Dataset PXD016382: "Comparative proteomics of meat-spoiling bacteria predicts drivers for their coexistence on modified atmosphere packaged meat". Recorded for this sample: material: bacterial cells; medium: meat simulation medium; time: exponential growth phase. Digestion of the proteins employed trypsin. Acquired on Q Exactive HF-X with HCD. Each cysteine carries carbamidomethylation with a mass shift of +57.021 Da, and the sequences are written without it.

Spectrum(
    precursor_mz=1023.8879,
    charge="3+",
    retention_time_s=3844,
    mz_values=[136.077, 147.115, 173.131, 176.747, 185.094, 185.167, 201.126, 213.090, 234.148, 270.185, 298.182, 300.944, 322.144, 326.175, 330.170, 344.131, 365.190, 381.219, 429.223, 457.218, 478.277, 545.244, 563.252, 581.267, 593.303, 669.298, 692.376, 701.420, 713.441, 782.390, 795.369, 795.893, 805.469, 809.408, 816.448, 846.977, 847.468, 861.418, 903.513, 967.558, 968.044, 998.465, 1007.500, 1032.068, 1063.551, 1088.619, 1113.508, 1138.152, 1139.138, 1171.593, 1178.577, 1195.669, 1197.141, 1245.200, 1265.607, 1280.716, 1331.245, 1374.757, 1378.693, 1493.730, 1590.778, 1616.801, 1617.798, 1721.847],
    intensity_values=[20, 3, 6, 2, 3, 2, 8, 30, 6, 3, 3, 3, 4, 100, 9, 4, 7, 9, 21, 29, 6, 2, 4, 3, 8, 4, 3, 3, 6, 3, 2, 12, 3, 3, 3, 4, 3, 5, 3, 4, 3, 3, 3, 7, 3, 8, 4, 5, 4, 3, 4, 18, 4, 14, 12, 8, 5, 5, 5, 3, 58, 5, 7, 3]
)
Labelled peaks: 701.420 -> y5, 816.448 -> y6, 846.977 -> y14(2+), 903.513 -> y15(2+), 967.558 -> y16(2+), 1032.068 -> y17(2+), 1088.619 -> y18(2+), 1138.152 -> y19(2+), 1195.669 -> y20(2+), 1245.200 -> y21(2+), 1280.716 -> y22(2+), 1331.245 -> y23(2+), 1374.757 -> y24(2+), 322.144 -> b3, 581.267 -> b6, 795.369 -> b8, 563.252 -> b6-18, 136.077 -> Y immonium
Possible sequences:
1. TGYSTAVDVLEQLRPQAPIVDDILHYR (prob. 0.90)
Mods: none; Molecular formula: C137H217N37O43; Calculated monoisotopic mass: 3068.5931 Da; Share of listed intensity explained: 22%; Cleavages seen: 13 of 26; Protein: DNA polymerase I (polA, A0AAW9K2K1); Stretches of unproven order: T1-Y3, R14-D21, I23-R27